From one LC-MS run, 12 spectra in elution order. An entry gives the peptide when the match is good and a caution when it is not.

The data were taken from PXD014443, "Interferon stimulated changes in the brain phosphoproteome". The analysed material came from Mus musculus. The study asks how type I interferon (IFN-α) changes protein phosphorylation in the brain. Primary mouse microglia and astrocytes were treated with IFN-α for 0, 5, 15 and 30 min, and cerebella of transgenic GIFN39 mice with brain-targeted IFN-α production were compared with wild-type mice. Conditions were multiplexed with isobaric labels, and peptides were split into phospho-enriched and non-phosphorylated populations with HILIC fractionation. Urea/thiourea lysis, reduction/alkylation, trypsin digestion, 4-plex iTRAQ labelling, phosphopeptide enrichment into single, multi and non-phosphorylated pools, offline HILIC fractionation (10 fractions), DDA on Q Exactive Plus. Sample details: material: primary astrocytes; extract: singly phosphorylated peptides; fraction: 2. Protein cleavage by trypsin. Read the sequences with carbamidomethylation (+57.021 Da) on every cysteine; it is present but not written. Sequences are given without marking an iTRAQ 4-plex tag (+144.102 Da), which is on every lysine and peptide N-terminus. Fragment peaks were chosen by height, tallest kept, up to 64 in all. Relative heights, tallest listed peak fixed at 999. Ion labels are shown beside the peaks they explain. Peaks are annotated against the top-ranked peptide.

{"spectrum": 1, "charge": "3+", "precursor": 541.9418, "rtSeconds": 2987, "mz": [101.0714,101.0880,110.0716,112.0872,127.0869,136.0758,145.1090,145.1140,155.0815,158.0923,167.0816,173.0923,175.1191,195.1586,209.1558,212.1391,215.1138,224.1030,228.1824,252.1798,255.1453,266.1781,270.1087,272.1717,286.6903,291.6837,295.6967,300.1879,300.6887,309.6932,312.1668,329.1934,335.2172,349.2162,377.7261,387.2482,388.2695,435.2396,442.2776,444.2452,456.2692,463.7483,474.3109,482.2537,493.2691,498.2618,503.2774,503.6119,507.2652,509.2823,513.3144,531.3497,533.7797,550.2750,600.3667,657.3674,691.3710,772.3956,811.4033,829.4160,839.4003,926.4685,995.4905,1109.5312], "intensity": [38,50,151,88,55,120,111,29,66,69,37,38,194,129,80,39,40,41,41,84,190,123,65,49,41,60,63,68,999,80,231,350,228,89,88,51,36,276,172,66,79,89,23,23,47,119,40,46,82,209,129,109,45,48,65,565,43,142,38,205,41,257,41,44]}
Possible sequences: no reliable match
Neutral mass: 1622.804 Da

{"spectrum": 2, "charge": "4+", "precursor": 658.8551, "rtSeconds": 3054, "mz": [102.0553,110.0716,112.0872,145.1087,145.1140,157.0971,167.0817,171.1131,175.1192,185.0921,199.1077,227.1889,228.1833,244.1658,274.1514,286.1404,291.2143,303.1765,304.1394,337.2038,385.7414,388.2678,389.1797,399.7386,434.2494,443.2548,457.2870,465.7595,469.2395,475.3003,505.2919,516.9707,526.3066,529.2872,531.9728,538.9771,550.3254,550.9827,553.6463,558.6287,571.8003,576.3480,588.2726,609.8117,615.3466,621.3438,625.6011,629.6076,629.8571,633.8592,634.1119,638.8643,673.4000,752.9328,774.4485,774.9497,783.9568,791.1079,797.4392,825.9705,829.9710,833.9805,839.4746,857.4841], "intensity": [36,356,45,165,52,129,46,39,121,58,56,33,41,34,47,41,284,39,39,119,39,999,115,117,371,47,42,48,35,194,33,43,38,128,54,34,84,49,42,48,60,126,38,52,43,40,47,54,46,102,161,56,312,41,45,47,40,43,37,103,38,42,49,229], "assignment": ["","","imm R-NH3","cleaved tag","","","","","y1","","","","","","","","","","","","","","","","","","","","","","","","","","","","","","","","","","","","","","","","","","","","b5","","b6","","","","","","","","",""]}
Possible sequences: {"STLLNTMFGLKFATGRSCSPR": 0.60}
Neutral mass: 2631.391 Da

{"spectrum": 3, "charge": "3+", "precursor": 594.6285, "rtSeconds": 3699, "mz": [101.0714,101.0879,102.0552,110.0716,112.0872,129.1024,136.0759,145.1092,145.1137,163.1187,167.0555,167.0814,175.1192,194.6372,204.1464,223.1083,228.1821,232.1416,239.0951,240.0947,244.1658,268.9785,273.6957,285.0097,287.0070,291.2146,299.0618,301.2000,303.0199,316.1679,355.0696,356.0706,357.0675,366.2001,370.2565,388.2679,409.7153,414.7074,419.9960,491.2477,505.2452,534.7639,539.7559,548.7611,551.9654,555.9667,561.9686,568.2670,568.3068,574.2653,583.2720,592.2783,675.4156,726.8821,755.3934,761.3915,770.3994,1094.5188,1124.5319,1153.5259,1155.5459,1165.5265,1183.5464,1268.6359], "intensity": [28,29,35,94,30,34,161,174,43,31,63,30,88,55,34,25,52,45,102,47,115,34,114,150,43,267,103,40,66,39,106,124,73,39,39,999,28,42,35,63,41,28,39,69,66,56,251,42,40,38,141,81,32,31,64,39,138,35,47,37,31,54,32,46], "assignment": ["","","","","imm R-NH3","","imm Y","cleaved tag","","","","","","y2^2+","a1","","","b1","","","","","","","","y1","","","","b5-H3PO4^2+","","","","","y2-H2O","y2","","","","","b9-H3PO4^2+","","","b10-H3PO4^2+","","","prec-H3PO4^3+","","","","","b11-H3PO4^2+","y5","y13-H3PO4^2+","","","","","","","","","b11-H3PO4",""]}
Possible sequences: {"SS[+79.9663]SSRGASYSSIPK": 0.25, "SSS[+79.9663]SRGASYSSIPK": 0.25, "SSSS[+79.9663]RGASYSSIPK": 0.25, "SSSSRGAS[+79.9663]YSSIPK": 0.10}
The site of the modification is ambiguous.
Neutral mass: 1780.864 Da

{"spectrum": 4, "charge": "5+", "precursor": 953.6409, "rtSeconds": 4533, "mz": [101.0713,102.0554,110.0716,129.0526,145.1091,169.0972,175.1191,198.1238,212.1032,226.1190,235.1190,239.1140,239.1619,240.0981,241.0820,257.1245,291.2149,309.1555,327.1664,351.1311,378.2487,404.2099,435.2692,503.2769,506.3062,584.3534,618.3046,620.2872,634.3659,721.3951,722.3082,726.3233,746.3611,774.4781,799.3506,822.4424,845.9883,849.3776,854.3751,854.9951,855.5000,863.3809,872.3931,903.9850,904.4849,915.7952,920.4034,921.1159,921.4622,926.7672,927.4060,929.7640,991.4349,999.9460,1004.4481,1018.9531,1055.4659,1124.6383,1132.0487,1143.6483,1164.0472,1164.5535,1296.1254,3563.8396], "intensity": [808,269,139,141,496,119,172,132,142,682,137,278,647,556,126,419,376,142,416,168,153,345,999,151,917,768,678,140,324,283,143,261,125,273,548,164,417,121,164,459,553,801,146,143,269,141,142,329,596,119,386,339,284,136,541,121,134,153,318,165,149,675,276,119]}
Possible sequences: none found
Neutral mass: 4763.168 Da

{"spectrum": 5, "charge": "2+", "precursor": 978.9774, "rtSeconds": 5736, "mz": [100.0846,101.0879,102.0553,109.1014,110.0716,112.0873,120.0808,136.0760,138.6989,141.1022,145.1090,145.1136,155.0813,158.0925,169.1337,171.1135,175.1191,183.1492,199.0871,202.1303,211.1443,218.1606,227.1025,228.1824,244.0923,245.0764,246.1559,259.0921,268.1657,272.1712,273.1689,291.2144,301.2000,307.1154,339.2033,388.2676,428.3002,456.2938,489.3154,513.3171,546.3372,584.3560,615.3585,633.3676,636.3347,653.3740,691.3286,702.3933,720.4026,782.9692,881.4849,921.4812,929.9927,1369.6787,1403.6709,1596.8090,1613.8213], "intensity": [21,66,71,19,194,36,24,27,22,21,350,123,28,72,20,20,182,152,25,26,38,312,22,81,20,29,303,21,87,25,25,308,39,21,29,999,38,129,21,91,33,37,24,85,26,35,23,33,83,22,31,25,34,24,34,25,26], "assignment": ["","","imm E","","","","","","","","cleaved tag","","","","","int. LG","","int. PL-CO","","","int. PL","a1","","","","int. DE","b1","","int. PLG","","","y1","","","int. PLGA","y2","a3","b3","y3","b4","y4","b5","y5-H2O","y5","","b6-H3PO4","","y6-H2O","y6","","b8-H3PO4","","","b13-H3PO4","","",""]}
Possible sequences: {"TPLGAS[+79.9663]LDEQSSGTPK with an M+1 precursor": 0.90}
Neutral mass: 1955.940 Da (M+1 peak)

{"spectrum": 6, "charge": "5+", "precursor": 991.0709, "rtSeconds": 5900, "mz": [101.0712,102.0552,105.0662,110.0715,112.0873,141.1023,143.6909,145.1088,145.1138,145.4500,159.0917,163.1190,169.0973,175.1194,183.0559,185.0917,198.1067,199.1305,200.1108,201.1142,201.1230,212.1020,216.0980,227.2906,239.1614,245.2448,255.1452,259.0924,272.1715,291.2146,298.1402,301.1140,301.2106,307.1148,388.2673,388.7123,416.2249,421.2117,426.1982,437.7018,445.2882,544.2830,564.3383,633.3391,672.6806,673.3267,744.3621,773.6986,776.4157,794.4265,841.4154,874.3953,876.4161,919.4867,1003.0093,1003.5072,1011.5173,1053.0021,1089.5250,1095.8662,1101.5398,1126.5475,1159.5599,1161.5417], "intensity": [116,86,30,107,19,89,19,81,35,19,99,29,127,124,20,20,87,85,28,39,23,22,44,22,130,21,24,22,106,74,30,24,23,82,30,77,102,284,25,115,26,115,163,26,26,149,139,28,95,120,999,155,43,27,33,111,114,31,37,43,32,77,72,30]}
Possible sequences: no reliable match
Neutral mass: 4950.318 Da

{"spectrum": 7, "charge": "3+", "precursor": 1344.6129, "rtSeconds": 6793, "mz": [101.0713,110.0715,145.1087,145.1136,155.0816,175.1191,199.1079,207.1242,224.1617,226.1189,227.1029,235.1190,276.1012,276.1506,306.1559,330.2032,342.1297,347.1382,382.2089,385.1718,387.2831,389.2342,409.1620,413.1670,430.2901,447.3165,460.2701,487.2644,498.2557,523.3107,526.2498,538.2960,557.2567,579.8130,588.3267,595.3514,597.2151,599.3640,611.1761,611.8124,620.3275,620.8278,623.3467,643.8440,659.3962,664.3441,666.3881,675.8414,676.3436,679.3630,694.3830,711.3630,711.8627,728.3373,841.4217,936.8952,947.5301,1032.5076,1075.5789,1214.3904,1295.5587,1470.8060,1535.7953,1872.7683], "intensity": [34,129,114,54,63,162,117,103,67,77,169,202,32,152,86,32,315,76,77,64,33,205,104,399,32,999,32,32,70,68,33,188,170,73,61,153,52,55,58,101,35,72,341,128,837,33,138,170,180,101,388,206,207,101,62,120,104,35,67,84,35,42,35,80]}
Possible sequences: none found
Neutral mass: 4030.817 Da

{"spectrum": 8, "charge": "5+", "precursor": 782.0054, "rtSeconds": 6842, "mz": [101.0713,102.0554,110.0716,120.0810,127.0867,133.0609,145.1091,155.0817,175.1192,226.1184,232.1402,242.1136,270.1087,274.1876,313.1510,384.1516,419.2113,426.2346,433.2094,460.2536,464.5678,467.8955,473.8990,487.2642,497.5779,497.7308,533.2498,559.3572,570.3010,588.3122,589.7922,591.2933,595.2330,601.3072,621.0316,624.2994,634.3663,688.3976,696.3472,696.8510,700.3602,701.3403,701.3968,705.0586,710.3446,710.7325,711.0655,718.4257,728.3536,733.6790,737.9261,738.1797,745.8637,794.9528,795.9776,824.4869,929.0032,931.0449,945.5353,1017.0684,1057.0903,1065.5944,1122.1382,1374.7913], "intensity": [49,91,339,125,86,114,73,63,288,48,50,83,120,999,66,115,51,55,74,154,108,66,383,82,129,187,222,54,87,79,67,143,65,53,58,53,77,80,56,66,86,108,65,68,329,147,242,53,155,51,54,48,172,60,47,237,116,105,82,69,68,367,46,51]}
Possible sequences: no confident match
Neutral mass: 3904.991 Da

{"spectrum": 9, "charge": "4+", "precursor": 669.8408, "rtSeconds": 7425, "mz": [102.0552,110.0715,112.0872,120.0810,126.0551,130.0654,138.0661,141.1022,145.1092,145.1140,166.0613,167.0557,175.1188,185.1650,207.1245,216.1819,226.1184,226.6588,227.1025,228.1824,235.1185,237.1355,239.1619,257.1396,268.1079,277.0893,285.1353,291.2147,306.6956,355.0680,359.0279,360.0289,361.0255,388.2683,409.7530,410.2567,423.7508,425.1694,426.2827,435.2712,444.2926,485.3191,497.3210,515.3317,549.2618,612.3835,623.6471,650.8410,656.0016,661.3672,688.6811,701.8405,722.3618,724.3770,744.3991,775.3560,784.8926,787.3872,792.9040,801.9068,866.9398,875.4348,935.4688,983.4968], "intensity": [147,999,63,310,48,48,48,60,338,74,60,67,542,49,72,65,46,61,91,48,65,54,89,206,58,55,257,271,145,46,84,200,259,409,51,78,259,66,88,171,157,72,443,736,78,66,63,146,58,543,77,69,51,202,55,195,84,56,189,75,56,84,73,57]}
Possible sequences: unidentified
Neutral mass: 2675.334 Da

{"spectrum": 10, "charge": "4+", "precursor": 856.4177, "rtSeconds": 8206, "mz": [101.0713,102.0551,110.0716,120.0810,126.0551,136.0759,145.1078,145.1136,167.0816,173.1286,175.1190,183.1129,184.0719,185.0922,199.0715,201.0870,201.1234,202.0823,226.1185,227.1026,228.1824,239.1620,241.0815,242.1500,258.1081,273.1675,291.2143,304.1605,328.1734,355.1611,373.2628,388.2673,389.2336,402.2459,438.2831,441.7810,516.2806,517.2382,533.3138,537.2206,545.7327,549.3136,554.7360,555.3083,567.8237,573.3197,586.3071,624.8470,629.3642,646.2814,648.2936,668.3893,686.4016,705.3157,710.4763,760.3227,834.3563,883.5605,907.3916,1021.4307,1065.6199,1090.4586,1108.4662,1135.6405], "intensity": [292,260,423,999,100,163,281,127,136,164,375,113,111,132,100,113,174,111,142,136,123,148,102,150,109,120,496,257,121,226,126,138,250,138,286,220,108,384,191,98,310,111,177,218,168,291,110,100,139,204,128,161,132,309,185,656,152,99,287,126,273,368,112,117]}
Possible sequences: unknown
Neutral mass: 3421.642 Da

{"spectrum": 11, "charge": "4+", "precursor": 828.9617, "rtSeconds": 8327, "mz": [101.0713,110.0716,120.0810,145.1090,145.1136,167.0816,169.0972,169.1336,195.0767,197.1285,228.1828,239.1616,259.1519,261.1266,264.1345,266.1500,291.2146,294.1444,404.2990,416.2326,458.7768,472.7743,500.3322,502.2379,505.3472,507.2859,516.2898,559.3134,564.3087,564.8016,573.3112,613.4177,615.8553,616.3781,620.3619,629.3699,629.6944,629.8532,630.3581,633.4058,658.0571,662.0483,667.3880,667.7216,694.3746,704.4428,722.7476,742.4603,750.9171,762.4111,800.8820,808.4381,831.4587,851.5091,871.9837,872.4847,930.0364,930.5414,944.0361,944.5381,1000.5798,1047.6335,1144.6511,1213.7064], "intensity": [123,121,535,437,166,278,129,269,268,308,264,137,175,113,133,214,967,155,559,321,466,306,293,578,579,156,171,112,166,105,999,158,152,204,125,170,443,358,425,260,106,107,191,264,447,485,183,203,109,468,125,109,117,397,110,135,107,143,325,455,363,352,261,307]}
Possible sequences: not identified
Neutral mass: 3311.818 Da

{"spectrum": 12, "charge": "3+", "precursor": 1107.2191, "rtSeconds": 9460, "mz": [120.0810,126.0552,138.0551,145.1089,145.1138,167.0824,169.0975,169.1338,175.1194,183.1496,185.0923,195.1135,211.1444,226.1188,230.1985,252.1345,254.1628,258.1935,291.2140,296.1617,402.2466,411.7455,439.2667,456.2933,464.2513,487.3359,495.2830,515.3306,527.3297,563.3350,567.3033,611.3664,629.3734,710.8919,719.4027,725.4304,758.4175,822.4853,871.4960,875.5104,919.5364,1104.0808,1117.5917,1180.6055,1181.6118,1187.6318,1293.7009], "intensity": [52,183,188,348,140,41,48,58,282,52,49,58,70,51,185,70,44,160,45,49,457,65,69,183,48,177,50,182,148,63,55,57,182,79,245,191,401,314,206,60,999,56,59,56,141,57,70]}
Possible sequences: unknown
Neutral mass: 3318.635 Da